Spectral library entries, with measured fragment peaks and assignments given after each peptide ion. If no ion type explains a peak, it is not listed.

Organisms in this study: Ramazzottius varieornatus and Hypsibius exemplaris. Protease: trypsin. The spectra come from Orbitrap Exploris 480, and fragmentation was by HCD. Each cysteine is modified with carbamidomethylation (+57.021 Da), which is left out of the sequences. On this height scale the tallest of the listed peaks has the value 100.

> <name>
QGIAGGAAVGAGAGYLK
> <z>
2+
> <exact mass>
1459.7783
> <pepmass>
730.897
M/Z | int % | annotation
168.0764 | 20 | b(2)-18
186.0869 | 69 | b(2)
257.1257 | 27 | int AGGA
260.1974 | 22 | y(2)
282.1457 | 42 | b(3)-17
299.1708 | 86 | b(3)
467.2272 | 33 | b(6)-17
480.2796 | 29 | y(4)
538.2621 | 23 | b(7)-17
608.3372 | 33 | y(6)
609.2958 | 20 | b(8)-17
721.8960 | 61 | p-18^2+
722.3878 | 28 | p-17^2+
736.3979 | 88 | y(8)
835.4686 | 54 | y(9)
906.5085 | 50 | y(10)
1034.5658 | 32 | y(12)
1091.5826 | 80 | y(13)
1162.6111 | 100 | y(14)
//
Confidence: 99%

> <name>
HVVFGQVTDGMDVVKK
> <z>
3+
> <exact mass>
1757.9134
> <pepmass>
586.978
M/Z | int % | annotation
173.1295 | 7 | int VT-28
183.1136 | 10 | int VT-18
201.1243 | 10 | int VT
209.1396 | 23 | a(2)
217.0835 | 9 | int TD
237.1351 | 23 | b(2)
275.2090 | 23 | y(2)
334.6803 | 12 | b(6)^2+
336.2032 | 24 | b(3)
374.2789 | 13 | y(3)
388.7227 | 17 | y(7)^2+
403.1672 | 8 | int GMDV
419.1230 | 9 | int DGMD
483.2690 | 17 | b(4)
496.7572 | 8 | y(9)^2+
540.2962 | 22 | b(5)
541.2905 | 10 | y(15)^3+
668.3521 | 100 | b(6)
767.4286 | 17 | b(7)
776.4366 | 33 | y(7)
891.4630 | 60 | y(8)
974.4914 | 13 | y(9)-18
992.5099 | 66 | y(9)
1091.5803 | 14 | y(10)
//
Confidence: 99%